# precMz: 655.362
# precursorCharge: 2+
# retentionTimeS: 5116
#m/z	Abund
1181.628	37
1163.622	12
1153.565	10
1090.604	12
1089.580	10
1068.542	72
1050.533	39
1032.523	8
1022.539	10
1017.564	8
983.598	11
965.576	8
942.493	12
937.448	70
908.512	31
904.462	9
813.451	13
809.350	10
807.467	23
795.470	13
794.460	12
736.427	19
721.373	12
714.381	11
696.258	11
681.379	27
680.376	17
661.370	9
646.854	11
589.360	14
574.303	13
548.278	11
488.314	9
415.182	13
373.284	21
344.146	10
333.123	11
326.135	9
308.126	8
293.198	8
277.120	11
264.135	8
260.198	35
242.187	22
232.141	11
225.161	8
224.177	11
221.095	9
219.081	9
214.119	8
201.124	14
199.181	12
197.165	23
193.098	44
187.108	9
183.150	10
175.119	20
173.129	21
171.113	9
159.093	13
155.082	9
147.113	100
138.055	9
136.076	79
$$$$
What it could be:
- KLC(+57.02)TAFTDLLK	99%
Calculated monoisotopic mass: 1308.7112 Da
Matched intensity: 50%
Neutral mass: 1308.709 Da
Residues whose order the peaks leave open: none
Fragment annotation: 147.113 = y1 | 224.177 = b2-H2O | 225.161 = b2-NH3 | 242.187 = b2 | 260.198 = y2 | 333.123 = int(C(+57.02)TA) | 373.284 = y3 | 488.314 = y4 | 574.303 = b5 | 589.360 = y5 | 646.854 = precursor-NH3^2 | 721.373 = b6 | 736.427 = y6 | 807.467 = y7 | 908.512 = y8 | 937.448 = b8 | 1022.539 = a9 | 1032.523 = b9-H2O | 1050.533 = b9 | 1068.542 = y9 | 1163.622 = b10 | 1181.628 = y10

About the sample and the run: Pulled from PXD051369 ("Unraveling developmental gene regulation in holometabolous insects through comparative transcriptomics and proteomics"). The biological material was derived from Bombyx mori. Recorded for this sample: material: whole animal; time: pupa, day 3 post-pupation; stage: pupa. Proteolytic enzyme: trypsin. The measurements used Orbitrap Exploris 480 as the mass spectrometer and HCD for fragmentation.